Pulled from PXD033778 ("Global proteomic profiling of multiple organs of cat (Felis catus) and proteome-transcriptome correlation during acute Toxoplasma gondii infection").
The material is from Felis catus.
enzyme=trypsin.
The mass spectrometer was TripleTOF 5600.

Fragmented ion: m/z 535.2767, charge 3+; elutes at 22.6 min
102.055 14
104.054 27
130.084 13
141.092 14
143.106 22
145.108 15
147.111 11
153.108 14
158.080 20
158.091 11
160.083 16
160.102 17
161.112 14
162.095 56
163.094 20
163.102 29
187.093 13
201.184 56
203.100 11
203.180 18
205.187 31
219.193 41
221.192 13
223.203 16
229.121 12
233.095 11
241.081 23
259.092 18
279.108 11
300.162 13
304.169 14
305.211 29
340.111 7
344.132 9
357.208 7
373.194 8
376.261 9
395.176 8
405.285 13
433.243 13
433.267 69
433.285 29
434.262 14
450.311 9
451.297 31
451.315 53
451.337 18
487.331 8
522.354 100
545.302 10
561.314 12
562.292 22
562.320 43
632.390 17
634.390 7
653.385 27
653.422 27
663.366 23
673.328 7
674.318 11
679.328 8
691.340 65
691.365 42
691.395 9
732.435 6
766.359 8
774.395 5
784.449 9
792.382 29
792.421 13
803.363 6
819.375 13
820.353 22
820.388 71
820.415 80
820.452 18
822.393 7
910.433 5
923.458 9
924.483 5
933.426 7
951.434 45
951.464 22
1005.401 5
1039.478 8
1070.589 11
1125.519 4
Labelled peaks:
| m/z | ion |
|---|---|
| 522.354 | y(2) |
| 820.388 | b(4) |
| 433.267 | b(1) |
| 451.315 | y(1) |
| 951.434 | b(5) |
| 562.320 | b(2) |
| 691.365 | b(3) |
| 305.211 | whole tag |
| 653.385 | y(3) |
| 104.054 | immonium M |
| 663.366 | a(3) |
| 102.055 | immonium E |
| 674.318 | b(3)-NH3 |
| 784.449 | y(4) |
| 933.426 | b(5)-H2O |
| 803.363 | b(4)-NH3 |
Best hit: (+304.21)-QEEEMMAK(+304.21)
How sure: 0.99
Mods: an iTRAQ 8-plex tag on the N-terminus and an iTRAQ 8-plex tag on K8
Elemental formula: C53[13C]14H114N16[15N]2O22S2
Monoisotopic mass: 1602.8207 Da
Bond coverage: 7 of 7
From protein: Myosin-9 (MYH9, A0ABI7YXZ1)
Species: Felis catus
Order not shown by the fragments: none